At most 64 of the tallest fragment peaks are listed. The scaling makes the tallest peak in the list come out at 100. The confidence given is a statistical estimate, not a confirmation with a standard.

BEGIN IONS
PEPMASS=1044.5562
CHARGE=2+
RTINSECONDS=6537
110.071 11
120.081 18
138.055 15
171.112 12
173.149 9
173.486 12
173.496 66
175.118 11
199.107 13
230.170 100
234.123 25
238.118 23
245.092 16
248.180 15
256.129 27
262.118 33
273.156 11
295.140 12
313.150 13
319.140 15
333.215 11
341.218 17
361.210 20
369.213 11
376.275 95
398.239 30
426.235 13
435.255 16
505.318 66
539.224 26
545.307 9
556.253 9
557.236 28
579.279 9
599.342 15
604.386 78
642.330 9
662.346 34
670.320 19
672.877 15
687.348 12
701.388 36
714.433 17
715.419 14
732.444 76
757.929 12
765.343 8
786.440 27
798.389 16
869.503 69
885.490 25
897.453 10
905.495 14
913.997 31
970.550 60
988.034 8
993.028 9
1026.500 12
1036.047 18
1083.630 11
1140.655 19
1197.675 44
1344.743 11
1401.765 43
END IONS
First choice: NFGPTGIGFGGLTHQVEK[TMT6plex] (99%)
Monoisotopic mass: 2087.1003 Da; Explained intensity: 75%; Bonds covered: 15 of 17; Protein match: Cysteine and glycine rich protein 3 (CSRP3, F6Q6A7); Protein positions: 181-198; Precursor neutral mass: 2087.098 Da; Stretches of unproven order: N1-F2, P4-T5
Annotation:
y1	376.28
y2	505.32
y3	604.39
y4	732.44
y5	869.50
y6	970.55
y7	1083.63
y8	1140.66
y9	1197.68
y9 2+	599.34
y10	1344.74
y10 2+	672.88
y11	1401.77
y11 2+	701.39
y12 2+	757.93
y13 2+	786.44
y15 2+	885.49
y16 2+	914.00
b2	262.12
b3	319.14
b7	687.35
y4-H2O	714.43
y4-NH3	715.42
y16-NH3 2+	905.50
b2-NH3	245.09
b6-H2O	556.25
b6-NH3	557.24
b7-NH3	670.32
a2	234.12
p-NH3 2+	1036.05
internal GI	171.11
internal PT	199.11
internal GPT-H2O	238.12
internal GPT	256.13
internal GPTG	313.15
internal PTGI	369.21
internal PTGIG	426.24
imm H	110.07
imm F	120.08
cleaved tag	230.17

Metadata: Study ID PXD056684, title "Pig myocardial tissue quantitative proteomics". The sample was taken from Sus scrofa domesticus. Conditions of this sample: strain: Large White; material: myocardial tissue. Peptides were generated by digestion with trypsin. Note that the data were acquired on Orbitrap Fusion with HCD fragmentation.